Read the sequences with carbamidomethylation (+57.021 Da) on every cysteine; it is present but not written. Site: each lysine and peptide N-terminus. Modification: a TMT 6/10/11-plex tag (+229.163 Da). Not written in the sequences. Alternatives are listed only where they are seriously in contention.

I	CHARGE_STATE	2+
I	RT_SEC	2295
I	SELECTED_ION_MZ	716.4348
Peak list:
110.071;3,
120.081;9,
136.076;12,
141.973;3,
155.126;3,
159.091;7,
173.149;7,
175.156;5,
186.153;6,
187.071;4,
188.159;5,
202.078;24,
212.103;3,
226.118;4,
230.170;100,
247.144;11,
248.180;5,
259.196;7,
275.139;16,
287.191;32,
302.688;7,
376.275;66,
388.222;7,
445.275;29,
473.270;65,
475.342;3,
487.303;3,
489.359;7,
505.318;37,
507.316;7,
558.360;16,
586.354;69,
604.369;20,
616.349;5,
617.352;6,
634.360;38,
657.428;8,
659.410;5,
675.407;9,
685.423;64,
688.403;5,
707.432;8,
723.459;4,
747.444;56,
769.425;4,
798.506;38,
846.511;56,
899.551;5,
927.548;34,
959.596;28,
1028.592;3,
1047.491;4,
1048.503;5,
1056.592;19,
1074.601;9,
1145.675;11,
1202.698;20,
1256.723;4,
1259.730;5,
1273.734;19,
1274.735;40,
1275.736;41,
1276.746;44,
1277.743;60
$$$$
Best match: GWIVLEEK
Certainty: 0.99
Other candidates: none in contention
Mods: only the fixed ones
Chemical formula: C62[13C]8H112N12[15N]2O17
Calculated monoisotopic mass: 1430.8539 Da
Precursor error: +0.8 ppm
Matched intensity: 64%
Bond coverage: 7 of 7
Observed mass: 1430.855 Da
Peptide ends: one end was not made by the enzyme
Peak assignments:
* 376.275 = y1
* 505.318 = y2
* 634.360 = y3
* 747.444 = y4
* 846.511 = y5
* 959.596 = y6
* 1145.675 = y7
* 287.191 = b1
* 473.270 = b2
* 586.354 = b3
* 685.423 = b4
* 798.506 = b5
* 927.548 = b6
* 1056.592 = b7
* 487.303 = y2-H2O
* 616.349 = y3-H2O
* 259.196 = a1
* 445.275 = a2
* 558.360 = a3
* 657.428 = a4
* 899.551 = a6
* 1028.592 = a7
* 707.432 = prec-H2O++
* 159.091 = W immonium
* 230.170 = whole tag

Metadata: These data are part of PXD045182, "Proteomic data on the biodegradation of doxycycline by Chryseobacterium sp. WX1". Taxonomy: Chryseobacterium sp. P567. The digest was prepared with trypsin. Spectra from Orbitrap Exploris 480, fragmentation method HCD.